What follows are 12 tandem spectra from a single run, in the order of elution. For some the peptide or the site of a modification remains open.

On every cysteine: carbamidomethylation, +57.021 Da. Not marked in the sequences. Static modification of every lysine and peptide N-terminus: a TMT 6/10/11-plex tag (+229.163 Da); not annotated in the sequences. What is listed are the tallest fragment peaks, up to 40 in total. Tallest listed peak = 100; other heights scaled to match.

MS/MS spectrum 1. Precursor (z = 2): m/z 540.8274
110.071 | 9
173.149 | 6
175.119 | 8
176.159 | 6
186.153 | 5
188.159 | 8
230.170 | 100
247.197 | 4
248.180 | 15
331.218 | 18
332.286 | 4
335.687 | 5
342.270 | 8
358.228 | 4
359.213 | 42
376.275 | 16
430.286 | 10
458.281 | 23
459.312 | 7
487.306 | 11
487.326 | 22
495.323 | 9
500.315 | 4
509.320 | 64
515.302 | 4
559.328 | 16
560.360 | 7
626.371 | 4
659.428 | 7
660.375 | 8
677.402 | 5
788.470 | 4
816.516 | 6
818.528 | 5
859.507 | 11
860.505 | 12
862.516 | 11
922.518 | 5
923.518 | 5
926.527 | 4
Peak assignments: 110.071 is imm. H | 175.119 is y1 | 230.170 is cleaved tag | 358.228 is b1 | 487.306 is y4
Best hit: QHVAQIR (prob. 70%); alternatively QVHQALR (prob. 20%)

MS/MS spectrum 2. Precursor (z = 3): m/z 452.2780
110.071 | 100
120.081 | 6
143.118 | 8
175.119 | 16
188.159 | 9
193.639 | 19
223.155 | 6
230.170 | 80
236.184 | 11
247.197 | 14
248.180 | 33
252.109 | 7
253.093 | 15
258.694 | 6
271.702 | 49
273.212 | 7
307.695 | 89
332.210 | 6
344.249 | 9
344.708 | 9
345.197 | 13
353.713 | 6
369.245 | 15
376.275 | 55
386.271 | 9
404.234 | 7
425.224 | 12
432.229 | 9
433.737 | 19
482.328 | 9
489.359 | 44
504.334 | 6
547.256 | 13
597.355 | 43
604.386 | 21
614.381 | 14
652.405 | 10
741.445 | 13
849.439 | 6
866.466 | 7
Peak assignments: 110.071 is imm. H | 193.639 is b1++ | 230.170 is cleaved tag | 253.093 is int. DH | 307.695 is b3++ | 376.275 is y1 | 386.271 is b1 | 425.224 is b5-NH3++ | 433.737 is b5++ | 482.328 is b2-NH3 | 489.359 is y2 | 597.355 is b3-NH3 | 604.386 is y3 | 614.381 is b3 | 741.445 is y4 | 849.439 is b5-NH3 | 866.466 is b5
Best hit: RLDHDLK (prob. 99%)
Precursor mass error: -0.9 ppm
Intensity explained: 67%
Protein match: Armadillo repeat-containing protein 8 (Armc8, Q9DBR3)
Order taken from the database: L2-D3

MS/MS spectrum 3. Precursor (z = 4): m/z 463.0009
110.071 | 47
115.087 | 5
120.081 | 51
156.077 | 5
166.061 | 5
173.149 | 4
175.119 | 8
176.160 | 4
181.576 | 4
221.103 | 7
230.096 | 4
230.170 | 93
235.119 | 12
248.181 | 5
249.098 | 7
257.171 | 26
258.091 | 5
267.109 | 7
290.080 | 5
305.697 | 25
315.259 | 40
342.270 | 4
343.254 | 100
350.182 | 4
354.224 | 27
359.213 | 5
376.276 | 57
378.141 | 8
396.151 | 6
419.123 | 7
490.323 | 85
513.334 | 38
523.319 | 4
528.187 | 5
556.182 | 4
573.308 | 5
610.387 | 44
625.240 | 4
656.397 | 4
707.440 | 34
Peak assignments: 110.071 is imm. H | 120.081 is imm. F | 230.096 is int. PC-CO | 230.170 is cleaved tag | 235.119 is int. HP | 249.098 is int. EH-H2O | 257.171 is y2++ | 258.091 is int. PC | 267.109 is int. EH | 290.080 is int. CE | 305.697 is y3++ | 315.259 is a1 | 343.254 is b1 | 354.224 is y4++ | 376.276 is y1 | 378.141 is int. EEH-H2O | 396.151 is int. EEH | 419.123 is int. CEE | 490.323 is b2 | 513.334 is y2 | 556.182 is int. CEEH | 610.387 is y3 | 707.440 is y4
Best hit: LFPCEEHPPHK (prob. 99%)
Precursor mass error: -0.7 ppm
Intensity explained: 90%
Protein match: BAG family molecular chaperone regulator 5 (Bag5, Q8CI32)
Order taken from the database: P3-H7

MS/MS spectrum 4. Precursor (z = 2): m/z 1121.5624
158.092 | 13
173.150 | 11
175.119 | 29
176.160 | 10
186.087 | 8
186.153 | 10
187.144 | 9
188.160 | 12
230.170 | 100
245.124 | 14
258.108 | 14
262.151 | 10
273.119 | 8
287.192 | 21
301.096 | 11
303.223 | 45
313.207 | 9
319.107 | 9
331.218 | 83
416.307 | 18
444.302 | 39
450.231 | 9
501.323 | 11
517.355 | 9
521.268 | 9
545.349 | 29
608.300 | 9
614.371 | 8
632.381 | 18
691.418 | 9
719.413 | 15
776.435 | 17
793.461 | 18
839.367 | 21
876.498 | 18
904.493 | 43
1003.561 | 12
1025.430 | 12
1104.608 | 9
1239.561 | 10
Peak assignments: 158.092 is y1-NH3 | 175.119 is y1 | 186.087 is int. GQ | 230.170 is cleaved tag | 245.124 is y2-NH3 | 258.108 is int. GEA | 262.151 is y2 | 273.119 is int. SGQ | 301.096 is int. ACS-H2O | 303.223 is a1 | 319.107 is int. ACS | 331.218 is b1 | 416.307 is a2 | 444.302 is b2 | 450.231 is y4 | 517.355 is a3 | 521.268 is y5 | 545.349 is b3 | 608.300 is y6 | 614.371 is b4-H2O | 632.381 is b4 | 691.418 is a5 | 719.413 is b5 | 776.435 is b6 | 839.367 is y8 | 876.498 is a7 | 904.493 is b7 | 1003.561 is b8 | 1025.430 is y10 | 1104.608 is b9 | 1239.561 is y12
Best hit: TLTSSGQVTLGEACSASTSR (prob. 99%)
Precursor mass error: -0.3 ppm
Intensity explained: 85%
Protein match: Kinesin-like protein KIF21A (Kif21a, Q9QXL2)
Order taken from the database: G11-E12, A13-C14, S17-T18

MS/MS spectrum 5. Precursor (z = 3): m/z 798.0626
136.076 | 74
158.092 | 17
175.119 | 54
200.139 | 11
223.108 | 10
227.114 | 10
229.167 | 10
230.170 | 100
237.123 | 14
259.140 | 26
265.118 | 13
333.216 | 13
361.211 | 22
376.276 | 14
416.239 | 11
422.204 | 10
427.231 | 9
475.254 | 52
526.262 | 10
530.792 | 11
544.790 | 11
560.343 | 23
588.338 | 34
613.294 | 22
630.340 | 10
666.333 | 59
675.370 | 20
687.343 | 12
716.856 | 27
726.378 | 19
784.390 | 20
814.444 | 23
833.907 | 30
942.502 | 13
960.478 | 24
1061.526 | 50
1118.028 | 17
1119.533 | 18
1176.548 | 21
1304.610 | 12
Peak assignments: 136.076 is imm. Y | 158.092 is y1-NH3 | 175.119 is y1 | 230.170 is cleaved tag | 237.123 is int. TY-CO | 259.140 is y2-NH3 | 265.118 is int. TY | 333.216 is a1 | 361.211 is b1 | 416.239 is b5++ | 422.204 is y3-NH3 | 475.254 is b2 | 526.262 is y4 | 544.790 is b7++ | 560.343 is a3 | 588.338 is b3 | 613.294 is y5 | 666.333 is b9++ | 675.370 is b4 | 716.856 is b10++ | 726.378 is y6 | 814.444 is b5-NH3 | 833.907 is b12++ | 942.502 is b6-NH3 | 960.478 is y8 | 1061.526 is y9 | 1176.548 is y10 | 1304.610 is y11
Best hit: MNISRQEQDTYALSSYTR (prob. 99%)
Precursor mass error: -1.3 ppm
Intensity explained: 84%
Protein match: Acetyl-CoA acetyltransferase, mitochondrial (Acat1, Q8QZT1)
Order taken from the database: Q6-E7, Y11-A12, S15-T17

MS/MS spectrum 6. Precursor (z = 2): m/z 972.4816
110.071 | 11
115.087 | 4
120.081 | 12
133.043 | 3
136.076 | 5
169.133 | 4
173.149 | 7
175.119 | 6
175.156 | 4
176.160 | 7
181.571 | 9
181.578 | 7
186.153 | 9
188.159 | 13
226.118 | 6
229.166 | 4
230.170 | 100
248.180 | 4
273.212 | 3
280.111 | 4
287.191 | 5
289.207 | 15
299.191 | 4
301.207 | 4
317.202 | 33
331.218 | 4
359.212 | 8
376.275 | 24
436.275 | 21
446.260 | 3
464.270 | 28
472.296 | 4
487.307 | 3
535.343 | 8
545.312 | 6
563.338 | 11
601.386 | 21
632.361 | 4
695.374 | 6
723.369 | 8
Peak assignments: 120.081 is imm. F | 133.043 is imm. C(cam) | 226.118 is int. PQ | 230.170 is cleaved tag | 289.207 is a1 | 317.202 is b1 | 376.275 is y1 | 436.275 is a2 | 446.260 is b2-H2O | 464.270 is b2 | 487.307 is y2-NH3 | 535.343 is a3 | 563.338 is b3 | 601.386 is y3 | 695.374 is a4 | 723.369 is b4
Best hit: SFVCFGDDGEPQK (prob. 99%)
Precursor mass error: -0.7 ppm
Intensity explained: 69%
Protein match: Calmodulin-regulated spectrin-associated protein 2 (Camsap2, Q8C1B1)
Order taken from the database: F5-E10, P11-Q12

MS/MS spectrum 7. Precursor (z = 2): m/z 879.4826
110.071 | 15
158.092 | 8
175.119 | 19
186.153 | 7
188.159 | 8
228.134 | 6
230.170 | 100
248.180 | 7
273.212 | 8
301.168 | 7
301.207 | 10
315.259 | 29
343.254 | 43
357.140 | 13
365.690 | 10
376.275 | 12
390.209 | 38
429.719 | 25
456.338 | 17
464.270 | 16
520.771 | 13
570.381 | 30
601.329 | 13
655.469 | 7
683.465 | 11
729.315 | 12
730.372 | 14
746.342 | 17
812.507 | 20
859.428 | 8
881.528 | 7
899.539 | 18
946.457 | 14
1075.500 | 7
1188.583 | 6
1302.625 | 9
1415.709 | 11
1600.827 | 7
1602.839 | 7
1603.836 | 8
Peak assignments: 158.092 is y1-NH3 | 175.119 is y1 | 228.134 is int. LN | 230.170 is cleaved tag | 315.259 is a1 | 343.254 is b1 | 357.140 is int. PSGD | 390.209 is y3 | 456.338 is b2 | 570.381 is b3 | 655.469 is a4 | 683.465 is b4 | 729.315 is y7-NH3 | 746.342 is y7 | 812.507 is b5 | 859.428 is y8 | 881.528 is b6-H2O | 899.539 is b6 | 946.457 is y9 | 1075.500 is y10 | 1188.583 is y11 | 1302.625 is y12 | 1415.709 is y13
Best hit: LLNLESLPSGDQSR (prob. 99%)
Precursor mass error: -0.9 ppm
Intensity explained: 71%
Protein match: ATP-dependent RNA helicase SUPV3L1, mitochondrial (Supv3l1, Q80YD1)
Order taken from the database: P8-D11, Q12-S13

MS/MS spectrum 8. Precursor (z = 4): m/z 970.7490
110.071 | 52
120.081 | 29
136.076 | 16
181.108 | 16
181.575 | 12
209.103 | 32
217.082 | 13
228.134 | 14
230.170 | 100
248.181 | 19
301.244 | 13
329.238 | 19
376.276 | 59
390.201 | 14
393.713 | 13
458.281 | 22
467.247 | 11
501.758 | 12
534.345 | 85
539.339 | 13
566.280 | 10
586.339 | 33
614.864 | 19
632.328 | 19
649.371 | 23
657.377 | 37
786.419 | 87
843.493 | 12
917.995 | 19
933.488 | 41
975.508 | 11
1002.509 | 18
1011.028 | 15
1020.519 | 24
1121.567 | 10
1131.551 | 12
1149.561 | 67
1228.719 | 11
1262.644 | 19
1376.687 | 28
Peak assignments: 110.071 is imm. H | 120.081 is imm. F | 136.076 is imm. Y | 181.108 is int. AH-CO | 209.103 is int. AH | 217.082 is int. SE | 228.134 is int. LN | 230.170 is cleaved tag | 301.244 is a1 | 329.238 is b1 | 376.276 is y1 | 458.281 is b2 | 534.345 is y3 | 586.339 is b3 | 657.377 is b4 | 786.419 is b5 | 933.488 is b6 | 1002.509 is b7-H2O | 1020.519 is b7 | 1121.567 is a8 | 1131.551 is b8-H2O | 1149.561 is b8 | 1262.644 is b9 | 1376.687 is b10
Best hit: VEQAEFSELNLVAHADGTYAVDM(+15.99)QVLRNGTK (prob. 90%)
Precursor mass error: -5.4 ppm
Intensity explained: 78%
Protein match: Synapsin-2 (Syn2, Q64332)
Order taken from the database: L11-N28, G29-T30

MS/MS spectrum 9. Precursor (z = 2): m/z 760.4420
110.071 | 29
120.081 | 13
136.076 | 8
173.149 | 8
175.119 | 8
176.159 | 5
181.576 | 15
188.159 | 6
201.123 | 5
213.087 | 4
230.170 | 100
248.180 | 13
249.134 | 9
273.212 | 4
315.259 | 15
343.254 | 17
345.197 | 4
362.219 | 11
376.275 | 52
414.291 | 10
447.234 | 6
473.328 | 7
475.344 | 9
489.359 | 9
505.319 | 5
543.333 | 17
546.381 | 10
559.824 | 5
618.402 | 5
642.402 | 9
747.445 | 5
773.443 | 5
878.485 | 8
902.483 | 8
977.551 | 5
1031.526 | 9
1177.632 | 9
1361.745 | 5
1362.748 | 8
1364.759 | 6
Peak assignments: 230.170 is cleaved tag | 315.259 is a1 | 343.254 is b1 | 376.275 is y1 | 414.291 is b2 | 489.359 is y2 | 543.333 is b3 | 618.402 is y3 | 642.402 is b4 | 747.445 is y4 | 773.443 is b5 | 878.485 is y5 | 902.483 is b6 | 977.551 is y6 | 1031.526 is b7 | 1177.632 is y8
Best hit: IAEVMEELK (prob. 99%)
Precursor mass error: -2.5 ppm
Intensity explained: 58%
Protein match: Kinase non-catalytic C-lobe domain-containing protein 1 (Kndc1, Q0KK55)
Order taken from the database: none

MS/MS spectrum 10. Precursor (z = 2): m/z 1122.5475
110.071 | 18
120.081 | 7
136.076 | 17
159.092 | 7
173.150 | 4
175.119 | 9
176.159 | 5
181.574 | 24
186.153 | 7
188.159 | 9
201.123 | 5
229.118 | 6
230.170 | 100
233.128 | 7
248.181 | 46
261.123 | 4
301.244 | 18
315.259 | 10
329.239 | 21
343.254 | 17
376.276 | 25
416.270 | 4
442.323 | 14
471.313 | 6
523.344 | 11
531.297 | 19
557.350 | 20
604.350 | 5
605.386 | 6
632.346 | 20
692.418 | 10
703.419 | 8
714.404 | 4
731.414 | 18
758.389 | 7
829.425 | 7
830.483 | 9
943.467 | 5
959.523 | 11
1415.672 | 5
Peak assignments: 136.076 is imm. Y | 159.092 is imm. W | 175.119 is y1 | 230.170 is cleaved tag | 315.259 is a1 | 343.254 is b1 | 471.313 is b2 | 714.404 is b4 | 829.425 is b5 | 943.467 is b6 | 1415.672 is y10
Best hit: LQQDDNWVESYLYWR (prob. 90%)
Precursor mass error: -2.0 ppm
Intensity explained: 34%
Protein match: Motile sperm domain-containing protein 2 (Mospd2, Q9CWP6)
Order taken from the database: Q3-D4, W7-W14

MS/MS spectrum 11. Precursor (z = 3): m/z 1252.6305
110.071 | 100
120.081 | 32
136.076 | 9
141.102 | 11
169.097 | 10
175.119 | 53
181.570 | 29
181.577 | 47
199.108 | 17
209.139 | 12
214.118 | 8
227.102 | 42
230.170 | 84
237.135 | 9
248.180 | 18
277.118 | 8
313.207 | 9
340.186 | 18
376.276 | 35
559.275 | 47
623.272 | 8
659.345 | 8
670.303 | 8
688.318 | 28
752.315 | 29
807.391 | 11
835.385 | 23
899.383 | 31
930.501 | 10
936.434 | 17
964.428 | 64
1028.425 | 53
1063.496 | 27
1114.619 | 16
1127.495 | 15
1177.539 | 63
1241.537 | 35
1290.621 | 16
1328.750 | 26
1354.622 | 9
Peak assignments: 110.071 is imm. H | 120.081 is imm. F | 141.102 is int. PA-CO | 169.097 is int. PA | 175.119 is y1 | 199.108 is int. PE-CO | 209.139 is int. HV-CO | 214.118 is int. VN | 227.102 is int. PE | 230.170 is cleaved tag | 237.135 is int. HV | 277.118 is int. EF | 340.186 is int. PEL | 559.275 is b3-CH4SO | 623.272 is b3 | 659.345 is y6 | 670.303 is int. PELQSD | 688.318 is b4-CH4SO | 752.315 is b4 | 835.385 is b5-CH4SO | 899.383 is b5 | 930.501 is y9 | 964.428 is b6-CH4SO | 1028.425 is b6 | 1063.496 is b7-CH4SO | 1114.619 is y11 | 1127.495 is b7 | 1177.539 is b8-CH4SO | 1241.537 is b8 | 1290.621 is b9-CH4SO | 1328.750 is y13 | 1354.622 is b9
Best hit: MM(+15.99)DEFEVNIHVPAPELQSDTIAITGLAANLDR (prob. 50%); alternatively M(+15.99)MDEFEVNIHVPAPELQSDTIAITGLAANLDR (prob. 35%)
Protein match: Vigilin (Hdlbp, Q8VDJ3)

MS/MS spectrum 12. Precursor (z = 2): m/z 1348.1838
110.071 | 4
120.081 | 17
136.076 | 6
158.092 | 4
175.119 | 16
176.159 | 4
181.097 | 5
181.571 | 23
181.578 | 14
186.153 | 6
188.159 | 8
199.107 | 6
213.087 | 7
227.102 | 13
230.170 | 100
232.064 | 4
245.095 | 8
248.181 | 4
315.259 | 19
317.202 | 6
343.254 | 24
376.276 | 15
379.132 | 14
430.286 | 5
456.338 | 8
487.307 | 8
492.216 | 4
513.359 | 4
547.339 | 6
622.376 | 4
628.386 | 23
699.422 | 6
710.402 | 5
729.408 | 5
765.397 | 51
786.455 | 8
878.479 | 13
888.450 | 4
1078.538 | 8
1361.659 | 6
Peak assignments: 120.081 is imm. F | 158.092 is y1-NH3 | 175.119 is y1 | 230.170 is cleaved tag | 315.259 is a1 | 343.254 is b1 | 456.338 is b2 | 513.359 is b3 | 628.386 is b4 | 699.422 is b5 | 786.455 is b6 | 888.450 is y8
Best hit: LLGDASVSFTDNCVVGIQANTER (prob. 90%)
Precursor mass error: +1.7 ppm
Intensity explained: 47%
Order taken from the database: V7-V15, G16-E22

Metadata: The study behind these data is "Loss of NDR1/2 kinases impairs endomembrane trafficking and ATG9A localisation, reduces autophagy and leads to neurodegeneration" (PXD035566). Species sampled: Mus musculus. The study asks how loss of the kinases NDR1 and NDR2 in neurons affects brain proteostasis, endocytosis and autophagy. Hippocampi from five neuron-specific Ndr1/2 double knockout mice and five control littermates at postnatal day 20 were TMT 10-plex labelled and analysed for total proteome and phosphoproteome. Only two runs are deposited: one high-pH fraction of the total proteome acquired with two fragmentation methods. Experimental condition: strain: C57BL/6J background; material: hippocampus; time: postnatal day 20; extract: total proteome (phospho-enrichment flow-through), high-pH reversed-phase fraction; tmt mix: 5 control and 5 Ndr1/2 double knockout hippocampi; fraction: high-pH fraction 4. Digestion protease: trypsin. Instrument and fragmentation method: Orbitrap Eclipse, HCD.